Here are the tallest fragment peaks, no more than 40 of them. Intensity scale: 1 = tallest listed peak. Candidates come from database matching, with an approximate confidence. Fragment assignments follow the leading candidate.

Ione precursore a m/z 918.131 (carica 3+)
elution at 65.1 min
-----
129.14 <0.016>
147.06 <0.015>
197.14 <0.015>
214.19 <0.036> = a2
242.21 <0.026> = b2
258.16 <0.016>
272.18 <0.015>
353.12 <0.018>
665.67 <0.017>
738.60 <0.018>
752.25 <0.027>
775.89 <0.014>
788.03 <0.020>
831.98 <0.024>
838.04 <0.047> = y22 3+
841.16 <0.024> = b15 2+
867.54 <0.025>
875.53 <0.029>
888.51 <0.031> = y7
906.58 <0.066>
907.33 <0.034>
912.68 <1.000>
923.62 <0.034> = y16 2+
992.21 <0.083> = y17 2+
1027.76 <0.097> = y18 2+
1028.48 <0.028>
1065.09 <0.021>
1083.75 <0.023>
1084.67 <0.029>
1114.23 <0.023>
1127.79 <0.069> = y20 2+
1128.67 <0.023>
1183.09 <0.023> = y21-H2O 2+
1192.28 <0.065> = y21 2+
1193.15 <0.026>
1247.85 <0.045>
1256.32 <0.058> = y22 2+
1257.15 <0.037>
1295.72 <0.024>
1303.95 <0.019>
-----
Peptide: QLQESLAHLSSVEEELAEARQQEK, confident
Calculated monoisotopic mass: 2751.3675 Da; Matched intensity: 26%; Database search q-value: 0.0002; Protein's organism: Mus musculus; Neutral mass: 2751.371 Da

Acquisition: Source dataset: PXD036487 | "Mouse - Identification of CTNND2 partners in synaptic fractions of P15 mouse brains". Source organism: Mus musculus. Sample details: strain: Swiss; material: brain synaptic membrane fraction; time: postnatal day 15. The enzyme used for digestion was trypsin. Instrument: Orbitrap Fusion; fragmentation: HCD. MS2 resolution: low (0.5 m/z tolerance).